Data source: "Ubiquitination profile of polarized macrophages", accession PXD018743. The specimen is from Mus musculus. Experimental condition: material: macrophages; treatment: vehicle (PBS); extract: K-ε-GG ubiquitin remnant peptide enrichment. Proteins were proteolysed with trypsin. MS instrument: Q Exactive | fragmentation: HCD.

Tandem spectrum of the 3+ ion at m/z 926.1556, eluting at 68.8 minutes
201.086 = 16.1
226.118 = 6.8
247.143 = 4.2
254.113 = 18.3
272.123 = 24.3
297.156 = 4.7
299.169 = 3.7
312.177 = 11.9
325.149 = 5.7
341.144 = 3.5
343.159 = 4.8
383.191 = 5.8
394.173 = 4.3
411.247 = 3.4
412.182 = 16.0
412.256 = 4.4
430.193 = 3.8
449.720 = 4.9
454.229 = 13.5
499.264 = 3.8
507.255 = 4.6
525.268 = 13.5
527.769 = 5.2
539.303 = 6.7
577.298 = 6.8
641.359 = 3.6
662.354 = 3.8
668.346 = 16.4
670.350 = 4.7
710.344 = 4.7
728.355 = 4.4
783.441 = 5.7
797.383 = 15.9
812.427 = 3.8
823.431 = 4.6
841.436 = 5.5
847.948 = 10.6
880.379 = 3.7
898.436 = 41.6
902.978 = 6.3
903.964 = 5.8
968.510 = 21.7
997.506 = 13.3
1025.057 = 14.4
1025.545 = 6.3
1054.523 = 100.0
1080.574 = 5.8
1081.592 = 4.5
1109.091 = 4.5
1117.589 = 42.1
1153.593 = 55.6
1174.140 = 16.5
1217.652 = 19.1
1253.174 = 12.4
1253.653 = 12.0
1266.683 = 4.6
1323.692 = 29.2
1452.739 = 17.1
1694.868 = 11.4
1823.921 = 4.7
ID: EAAASLGQILQK[GG]EGIVGVTEEQVHR
Certainty: 99%
Alternatives: none
Modifications: a diglycine remnant of ubiquitin on K12
Mass error: -2.4 ppm
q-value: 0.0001
Order not shown by the fragments: E1-A2, G7-Q8, L10-Q11, H24-R25
Ion assignments: b2 = 201.086, b3-H2O = 254.113, b3 = 272.123, internal-LGQ = 299.169, y2 = 312.177, b4-H2O = 325.149, b4 = 343.159, y3 = 411.247, b5-H2O = 412.182, internal-LGQI = 412.256, b5 = 430.193, y7++ = 449.720, y8++ = 499.264, b6-H2O = 525.268, y9++ = 527.769, y4 = 539.303, y10++ = 577.298, y12++ = 662.354, y5 = 668.346, b8-H2O = 710.344, b8 = 728.355, y6 = 797.383, b15++ = 812.427, b9-H2O = 823.431, b9 = 841.436, y14++ = 847.948, y7 = 898.436, y15-H2O++ = 902.978, y16++ = 968.510, y8 = 997.506, y17++ = 1025.057, y9 = 1054.523, y18-NH3++ = 1080.574, y19-NH3++ = 1109.091, y19++ = 1117.589, y10 = 1153.593, y20++ = 1174.140, y21++ = 1217.652, y22++ = 1253.174, y11 = 1266.683, y12 = 1323.692, y13 = 1452.739, y14 = 1694.868